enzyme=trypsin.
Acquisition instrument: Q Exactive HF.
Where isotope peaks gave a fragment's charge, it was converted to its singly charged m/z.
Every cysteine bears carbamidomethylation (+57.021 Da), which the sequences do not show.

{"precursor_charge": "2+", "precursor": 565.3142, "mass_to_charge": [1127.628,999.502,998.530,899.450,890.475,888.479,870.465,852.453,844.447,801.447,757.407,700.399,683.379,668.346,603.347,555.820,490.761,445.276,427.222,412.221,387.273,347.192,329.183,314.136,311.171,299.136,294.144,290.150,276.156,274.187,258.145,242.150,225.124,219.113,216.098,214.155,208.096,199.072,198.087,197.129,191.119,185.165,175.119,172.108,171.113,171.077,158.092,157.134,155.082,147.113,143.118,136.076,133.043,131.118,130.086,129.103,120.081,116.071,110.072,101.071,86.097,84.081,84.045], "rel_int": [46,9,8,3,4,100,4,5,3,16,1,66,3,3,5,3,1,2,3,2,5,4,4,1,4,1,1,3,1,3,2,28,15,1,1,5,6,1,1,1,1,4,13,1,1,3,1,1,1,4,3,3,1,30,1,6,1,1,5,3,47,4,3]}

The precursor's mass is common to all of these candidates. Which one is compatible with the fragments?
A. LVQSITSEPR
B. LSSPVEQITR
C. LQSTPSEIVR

Choose C, LQSTPSEIVR. Totals of matched b and y ions: 1 for A, 1 for B and 9 for C.

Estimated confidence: 99%
Ion assignments:
ion	m/z
y1	175.119
y2	274.187
y3	387.273
y5	603.347
y6	700.399
y7	801.447
y8	888.479
b2	242.150
b3	329.183
y1-NH3	158.092
y6-NH3	683.379
y8-H2O	870.465
y9-H2O	998.530
y9-NH3	999.502
b2-NH3	225.124
b3-H2O	311.171
b4-H2O	412.221
a2	214.155
internal QS-H2O	198.087
internal QS	216.098
internal PSE	314.136
internal PSEI	427.222
immonium E-H2O	84.045
immonium L/I	86.097
immonium Q	101.071